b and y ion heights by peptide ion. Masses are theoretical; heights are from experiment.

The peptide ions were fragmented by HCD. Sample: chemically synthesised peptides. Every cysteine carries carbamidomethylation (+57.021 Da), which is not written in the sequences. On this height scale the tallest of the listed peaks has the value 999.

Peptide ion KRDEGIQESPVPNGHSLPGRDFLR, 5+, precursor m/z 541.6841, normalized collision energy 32
(175.119,250) <y1+>
(285.203,10) <b2+>
(288.203,30) <y2+>
(293.651,30) <b5++>
(348.509,10) <b9+++>
(350.193,90) <b6++>
(399.888,60) <y10+++>
(400.230,130) <b3+>
(414.222,110) <b7++>
(418.895,30) <y11+++>
(430.741,50) <y7++>
(435.271,60) <y3+>
(446.233,20) <b12+++>
(456.909,40) <y12+++>
(478.743,90) <b8++>
(484.248,50) <b13+++>
(487.283,50) <y8++>
(489.260,839) <y13+++>
(522.259,210) <b9++>
(529.273,40) <b4+>
(530.799,190) <y9++>
(550.298,20) <y4+>
(554.634,60) <y15+++>
(570.786,40) <b10++>
(583.645,80) <y16+++>
(586.294,110) <b5+>
(599.328,80) <y10++>
(620.320,50) <b11++>
(627.839,160) <y11++>
(669.345,20) <y18+++>
(684.860,140) <y12++>
(699.378,130) <b6+>
(725.868,40) <b13++>
(733.387,999) <y13++>
(782.921,60) <y14++>
(827.437,30) <b7+>
(831.447,80) <y15++>
(874.963,30) <y16++>
(956.480,10) <b8+>

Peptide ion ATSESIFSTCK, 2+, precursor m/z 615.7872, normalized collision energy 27
(147.113,40) <y1+>
(173.092,380) <b2+>
(260.124,20) <b3+>
(307.143,130) <y2+>
(389.167,50) <b4+>
(408.191,140) <y3+>
(476.199,50) <b5+>
(486.229,10) <y8++>
(495.223,400) <y4+>
(529.745,80) <y9++>
(580.269,70) <y10++>
(589.283,60) <b6+>
(642.292,889) <y5+>
(736.351,10) <b7+>
(755.376,330) <y6+>
(842.408,879) <y7+>
(971.450,310) <y8+>
(1058.482,999) <y9+>
(1159.530,40) <y10+>

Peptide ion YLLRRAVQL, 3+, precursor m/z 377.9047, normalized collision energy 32
(132.102,531) <y1+>
(277.155,128) <b2+>
(351.724,850) <b5++>
(371.738,255) <y6++>
(387.243,659) <b6++>
(428.280,999) <y7++>
(436.777,701) <b7++>
(484.822,786) <y8++>
(500.806,893) <b8++>
(546.340,21) <b4+>
(586.367,21) <y5+>
(773.478,42) <b6+>
(872.547,64) <b7+>

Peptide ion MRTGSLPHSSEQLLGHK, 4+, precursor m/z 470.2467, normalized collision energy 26
(147.113,67) <y1+>
(227.642,117) <y4++>
(323.671,33) <b6++>
(341.193,433) <y3+>
(372.197,33) <b7++>
(411.551,117) <y11+++>
(437.875,50) <b12+++>
(440.727,100) <b8++>
(454.277,699) <y4+>
(484.243,50) <b9++>
(499.767,50) <y9++>
(527.759,67) <b10++>
(533.250,133) <b5+>
(567.361,250) <y5+>
(592.280,633) <b11++>
(616.823,117) <y11++>
(646.334,216) <b6+>
(656.309,999) <b12++>
(712.851,283) <b13++>